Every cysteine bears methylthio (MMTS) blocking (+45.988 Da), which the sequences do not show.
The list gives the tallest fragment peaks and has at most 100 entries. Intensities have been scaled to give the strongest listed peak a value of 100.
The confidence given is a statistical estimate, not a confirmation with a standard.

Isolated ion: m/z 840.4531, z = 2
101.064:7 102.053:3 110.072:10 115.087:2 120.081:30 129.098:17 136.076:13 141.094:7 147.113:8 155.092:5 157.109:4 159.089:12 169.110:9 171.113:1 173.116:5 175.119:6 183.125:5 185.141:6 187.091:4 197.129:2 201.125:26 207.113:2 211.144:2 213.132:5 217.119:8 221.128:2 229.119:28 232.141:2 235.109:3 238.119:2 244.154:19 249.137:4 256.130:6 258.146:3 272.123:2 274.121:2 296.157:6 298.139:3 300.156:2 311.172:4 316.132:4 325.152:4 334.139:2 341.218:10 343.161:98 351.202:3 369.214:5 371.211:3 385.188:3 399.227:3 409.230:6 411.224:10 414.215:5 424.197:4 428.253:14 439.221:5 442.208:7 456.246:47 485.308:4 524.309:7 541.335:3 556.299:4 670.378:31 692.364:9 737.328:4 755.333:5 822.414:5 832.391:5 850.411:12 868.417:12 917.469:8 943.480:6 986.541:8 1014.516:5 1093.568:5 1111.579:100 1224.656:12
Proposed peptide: DLNLLPASWPESLPK (99%)
Mods: none | Elemental formula: C78H122N18O23 | Monoisotopic mass: 1678.8930 Da | Precursor mass error: -0.8 ppm | Intensity explained: 57% | Backbone bonds with an ion: 8 of 14 | Protein: Prostaglandin reductase 1 (PTGR1, A0A8V0XV85) | Location: 150-164 | Order taken from the database: D1-L2, S8-W9, P10-P14
Peaks accounted for:
147.113: y1
159.089: W immonium
201.125: a2
211.144: int. LP
229.119: b2
238.119: int. PAS-H2O
256.130: int. PAS
274.121: int. SW
325.152: b3-H2O
341.218: int. LNL
343.161: b3
369.214: int. LPAS
428.253: a4
439.221: b4-NH3
442.208: int. PASW
456.246: b4
556.299: y10(2+)
670.378: y6
943.480: y8
1014.516: y9
1093.568: y10-H2O
1111.579: y10
1224.656: y11

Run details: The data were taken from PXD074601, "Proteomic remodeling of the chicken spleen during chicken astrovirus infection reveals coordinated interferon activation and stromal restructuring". The origin of the sample is Gallus gallus. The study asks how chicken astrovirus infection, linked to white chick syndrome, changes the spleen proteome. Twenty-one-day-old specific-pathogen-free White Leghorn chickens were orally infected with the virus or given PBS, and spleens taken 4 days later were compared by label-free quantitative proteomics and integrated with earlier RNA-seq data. Conditions of this sample: strain: specific-pathogen-free White Leghorn; material: spleen; time: 4 days post-infection. Digestion: trypsin. The instrument in this experiment was Q Exactive.